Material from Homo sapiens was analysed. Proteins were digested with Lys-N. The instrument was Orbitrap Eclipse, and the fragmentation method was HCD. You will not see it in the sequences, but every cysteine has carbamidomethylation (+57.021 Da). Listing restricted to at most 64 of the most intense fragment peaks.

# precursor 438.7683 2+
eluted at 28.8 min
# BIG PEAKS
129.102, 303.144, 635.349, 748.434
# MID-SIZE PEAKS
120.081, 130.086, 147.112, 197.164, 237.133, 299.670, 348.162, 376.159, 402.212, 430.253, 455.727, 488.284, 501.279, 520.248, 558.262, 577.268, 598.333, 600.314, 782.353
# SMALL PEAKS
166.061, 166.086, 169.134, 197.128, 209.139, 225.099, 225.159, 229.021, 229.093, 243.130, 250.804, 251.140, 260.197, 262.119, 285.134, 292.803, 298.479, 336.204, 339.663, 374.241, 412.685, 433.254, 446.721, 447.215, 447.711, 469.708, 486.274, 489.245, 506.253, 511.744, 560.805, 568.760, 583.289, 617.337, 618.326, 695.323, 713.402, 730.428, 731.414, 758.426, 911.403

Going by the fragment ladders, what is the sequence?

Given a precursor m/z of 438.7683 and a charge of 2+, the neutral mass equals 875.522 Da.

y ions: C-terminus first, starting mass water plus a proton (19.018):
y1 147.112: +128.094 = K
y2 260.197: +113.085 = L/I
y3 374.241: +114.044 = N
y4 488.284: +114.043 = N
y5 635.349: +147.065 = F
y6 748.434: +113.085 = L/I
From: last y ion; to: whole peptide (MH+); difference: 128.10 = K

b ladder as read from the N-terminus, with a proton (1.007) as the base:
b ion 617.337: +616.330 = a gap, not read here
b ion 730.428: +113.091 = L/I
Subtract the last b ion from the whole peptide (MH+, less water): 128.09 = K

The matching sequence is KLFNNLK, which has a calculated mass of 875.523 Da. These steps cannot tell L from I.

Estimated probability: 0.99
Assigned peaks:
| m/z | ion |
|---|---|
| 120.081 | imm(F) |
| 129.102 | y1-H2O |
| 130.086 | y1-NH3 |
| 147.112 | y1 |
| 225.159 | b2-NH3 |
| 260.197 | y2 |
| 374.241 | y3 |
| 376.159 | internal-FNN |
| 430.253 | p-NH3(2+) |
| 486.274 | b4-NH3 |
| 488.284 | y4 |
| 489.245 | internal-LFNN |
| 600.314 | b5-NH3 |
| 617.337 | b5 |
| 618.326 | y5-NH3 |
| 635.349 | y5 |
| 713.402 | b6-NH3 |
| 730.428 | b6 |
| 731.414 | y6-NH3 |
| 748.434 | y6 |